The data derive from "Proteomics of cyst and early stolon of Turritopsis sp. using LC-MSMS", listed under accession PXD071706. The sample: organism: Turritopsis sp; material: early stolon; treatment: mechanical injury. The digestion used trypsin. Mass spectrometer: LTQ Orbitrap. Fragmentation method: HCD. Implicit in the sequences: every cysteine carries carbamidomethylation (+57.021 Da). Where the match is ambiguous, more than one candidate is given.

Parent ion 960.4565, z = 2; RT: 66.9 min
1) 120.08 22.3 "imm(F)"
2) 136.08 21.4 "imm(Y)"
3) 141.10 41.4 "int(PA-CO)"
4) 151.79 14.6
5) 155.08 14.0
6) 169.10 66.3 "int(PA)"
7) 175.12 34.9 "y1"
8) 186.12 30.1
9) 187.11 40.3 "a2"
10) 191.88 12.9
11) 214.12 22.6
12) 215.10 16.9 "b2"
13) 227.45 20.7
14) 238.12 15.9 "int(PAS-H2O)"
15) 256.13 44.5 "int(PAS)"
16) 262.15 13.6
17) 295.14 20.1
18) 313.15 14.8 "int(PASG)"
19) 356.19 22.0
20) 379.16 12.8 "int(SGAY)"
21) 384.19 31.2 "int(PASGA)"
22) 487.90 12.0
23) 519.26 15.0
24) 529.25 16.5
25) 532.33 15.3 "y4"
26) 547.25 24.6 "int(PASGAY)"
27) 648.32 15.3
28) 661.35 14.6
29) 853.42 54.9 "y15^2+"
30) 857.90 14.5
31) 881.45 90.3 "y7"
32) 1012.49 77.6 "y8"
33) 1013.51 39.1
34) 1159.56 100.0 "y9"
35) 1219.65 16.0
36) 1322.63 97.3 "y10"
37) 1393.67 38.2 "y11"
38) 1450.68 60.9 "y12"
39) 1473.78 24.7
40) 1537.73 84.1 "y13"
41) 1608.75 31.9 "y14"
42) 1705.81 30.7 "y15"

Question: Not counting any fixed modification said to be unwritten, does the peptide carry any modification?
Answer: Nope.

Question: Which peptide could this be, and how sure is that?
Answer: DVPASGAYFMGYEMLLR (prob. 0.99)

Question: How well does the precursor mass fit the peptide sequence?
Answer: Error in ppm: +1.4 (calculated m/z 960.4551).

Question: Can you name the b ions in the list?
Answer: b2.